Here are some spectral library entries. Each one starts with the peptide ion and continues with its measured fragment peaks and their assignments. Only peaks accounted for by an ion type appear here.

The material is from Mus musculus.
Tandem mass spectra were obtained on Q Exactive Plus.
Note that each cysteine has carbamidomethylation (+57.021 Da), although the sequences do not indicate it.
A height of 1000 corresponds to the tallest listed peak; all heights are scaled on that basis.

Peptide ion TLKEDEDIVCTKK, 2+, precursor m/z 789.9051
129.1020,1000 y1-H2O
130.0856,44 y1-NH3
147.1126,114 y1
187.1436,283 a2
213.1587,63 internal-IV
215.1388,68 b2
230.1494,74 internal-TK
242.1850,75 internal-LK
275.2069,64 y2
376.2549,48 y3
472.2770,89 b4
536.2863,119 y4
587.3017,43 b5
635.3523,61 y5
674.3236,56 y11-NH3^2+
682.8389,441 y11^2+
739.3829,58 y12^2+
748.4374,93 y6
780.9015,97 prec-H2O^2+
831.3714,41 b7
863.4620,68 y7
944.4587,49 b8
992.5031,85 y8
1043.5212,46 b9
1107.5321,220 y9
1218.5643,68 y10-H2O
1236.5754,359 y10
1364.6704,165 y11
Assignment confidence: 99%

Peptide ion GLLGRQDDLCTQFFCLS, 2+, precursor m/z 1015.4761
143.1176,178 a2
171.1120,213 b2
377.1815,148 internal-TQF
379.1624,500 y3
390.1413,214 internal-CTQ
421.1878,224 internal-FCL
455.1713,365 internal-FFC
615.3019,147 b11^2+
670.3264,186 b12-H2O^2+
679.3272,402 b12^2+
740.4037,435 b7
752.8610,410 b13^2+
855.4280,731 b8
968.5120,872 b9
1128.5406,790 b10
1229.5859,439 b11
1329.6433,229 a12
1357.6439,1000 b12
1476.7252,508 a13
1504.7168,719 b13
1623.7876,490 a14
1651.7875,682 b14
Assignment confidence: 99%